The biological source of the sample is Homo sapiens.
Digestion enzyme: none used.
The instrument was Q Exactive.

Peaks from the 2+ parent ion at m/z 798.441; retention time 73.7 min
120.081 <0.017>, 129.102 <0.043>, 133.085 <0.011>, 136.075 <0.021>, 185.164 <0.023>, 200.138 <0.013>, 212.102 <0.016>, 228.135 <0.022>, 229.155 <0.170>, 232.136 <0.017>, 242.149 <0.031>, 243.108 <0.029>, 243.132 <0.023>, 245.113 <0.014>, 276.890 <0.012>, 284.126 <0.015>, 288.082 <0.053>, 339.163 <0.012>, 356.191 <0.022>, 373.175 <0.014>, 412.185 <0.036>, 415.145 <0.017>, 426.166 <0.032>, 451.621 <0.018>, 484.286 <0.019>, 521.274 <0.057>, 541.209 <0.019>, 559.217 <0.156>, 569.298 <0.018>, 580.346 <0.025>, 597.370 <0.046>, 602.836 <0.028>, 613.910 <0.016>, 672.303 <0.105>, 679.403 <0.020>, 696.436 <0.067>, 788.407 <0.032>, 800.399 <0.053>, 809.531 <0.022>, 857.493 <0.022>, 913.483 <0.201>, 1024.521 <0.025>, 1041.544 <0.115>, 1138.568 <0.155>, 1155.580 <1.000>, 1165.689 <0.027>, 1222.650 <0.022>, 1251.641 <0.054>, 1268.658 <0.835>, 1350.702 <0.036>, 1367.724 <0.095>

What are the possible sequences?
[-17.0265]-QATQM[+15.9949]LKLQNLVIP
Confidence: confident
Runners-up: none

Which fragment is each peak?
int. NL-28 (200.14), int. NL (228.14), y_2 (229.16), int. LQ (242.15), int. QN (243.11), b_3 (284.13), int. LQN (356.19), b_4 (412.19), int. KLQN (484.29), b_9^2+ (521.27), b_5-18 (541.21), b_5 (559.22), b_10-18^2+ (569.30), b_6 (672.30), b_7 (800.40), b_8 (913.48), b_9-17 (1024.52), b_9 (1041.54), b_10-17 (1138.57), b_10 (1155.58), b_11-17 (1251.64), b_11 (1268.66), b_12-17 (1350.70), b_12 (1367.72)